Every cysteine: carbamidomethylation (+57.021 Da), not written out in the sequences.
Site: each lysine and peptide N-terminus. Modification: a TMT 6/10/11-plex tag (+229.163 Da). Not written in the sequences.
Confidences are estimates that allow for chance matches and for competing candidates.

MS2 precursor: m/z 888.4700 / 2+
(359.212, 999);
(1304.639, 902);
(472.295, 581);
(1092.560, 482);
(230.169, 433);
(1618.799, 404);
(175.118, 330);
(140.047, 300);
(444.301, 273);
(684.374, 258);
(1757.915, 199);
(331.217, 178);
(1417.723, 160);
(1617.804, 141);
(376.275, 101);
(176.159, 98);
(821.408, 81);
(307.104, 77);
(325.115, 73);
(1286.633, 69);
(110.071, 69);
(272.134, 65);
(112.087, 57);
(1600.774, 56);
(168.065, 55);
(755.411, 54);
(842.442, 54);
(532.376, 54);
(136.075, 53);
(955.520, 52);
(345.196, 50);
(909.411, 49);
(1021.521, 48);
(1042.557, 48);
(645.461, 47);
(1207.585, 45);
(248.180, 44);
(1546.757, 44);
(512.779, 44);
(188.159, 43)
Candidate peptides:
#1 EIPDASLSASSSINR (prob. 99%)
Monoisotopic mass: 1774.9264 Da | Precursor mass error: -0.5 ppm | Explained intensity: 72% | Backbone bonds with an ion: 9 of 14 | Source protein: F5/8 type C domain-containing protein (NEMVEDRAFT_v1g86962, A7RMG0) | Position in protein: 18-32 | Species: Nematostella vectensis | Residues whose order the peaks leave open: A9-N14
Interpreted peaks:
  359.212 b1
  1304.639 y13
  472.295 b2
  1092.560 y11
  230.169 intact tag
  175.118 y1
  444.301 a2
  684.374 b4
  331.217 a1
  1417.723 y14
  821.408 y8
  1286.633 y13-H2O
  272.134 y2-NH3
  112.087 immonium R-NH3
  755.411 b5
  842.442 b6
  955.520 b7
  1021.521 y10
  1042.557 b8
  1207.585 y12

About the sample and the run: Sample organism: Nematostella vectensis. Recorded for this sample: material: decellularized mesoglea (extracellular matrix). The protease used was trypsin. The data come from Q Exactive.